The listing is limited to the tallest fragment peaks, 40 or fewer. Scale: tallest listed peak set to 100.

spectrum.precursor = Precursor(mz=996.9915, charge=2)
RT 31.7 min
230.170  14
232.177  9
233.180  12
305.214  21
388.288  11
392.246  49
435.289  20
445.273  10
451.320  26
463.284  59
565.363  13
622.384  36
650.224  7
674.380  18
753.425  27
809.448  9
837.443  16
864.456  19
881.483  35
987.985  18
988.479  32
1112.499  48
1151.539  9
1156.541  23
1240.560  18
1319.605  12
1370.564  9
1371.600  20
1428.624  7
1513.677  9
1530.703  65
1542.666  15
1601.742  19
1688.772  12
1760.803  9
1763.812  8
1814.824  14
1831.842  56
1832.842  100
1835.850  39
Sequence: (tmtpro)-SAPNYC(cam)DQMGNK(tmtpro) (confidence 99%)
Elemental formula: C71[13C]14H135N19[15N]4O27S2 | Calculated mass: 1991.9690 Da | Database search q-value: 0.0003 | Peptide ends: one end was not made by the enzyme
What each peak is: 1530.703 = y_10, 463.284 = b_2, 392.246 = b_1, 1112.499 = b_7, 622.384 = y_3, 881.483 = y_5, 988.479 = parent-NH3++, 753.425 = y_4, 451.320 = y_1, 1156.541 = y_7, 305.214 = intact tag, 1371.600 = b_9, 435.289 = a_2, 1601.742 = y_11, 864.456 = y_5-NH3, 1240.560 = b_8, 674.380 = b_4, 987.985 = parent-H2O++, 837.443 = b_5, 1542.666 = b_11, 565.363 = y_2, 1319.605 = y_8, 445.273 = b_2-H2O, 809.448 = a_5, 1513.677 = y_10-NH3, 1428.624 = b_10, 650.224 = internal-PNYC(cam)D

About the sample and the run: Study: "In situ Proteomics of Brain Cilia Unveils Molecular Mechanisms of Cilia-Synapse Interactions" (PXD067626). Origin (species): Mus musculus. Sample conditions: extract: streptavidin-enriched biotinylated proteins; fraction: fraction 5. The protease used was trypsin. Acquired with HCD fragmentation.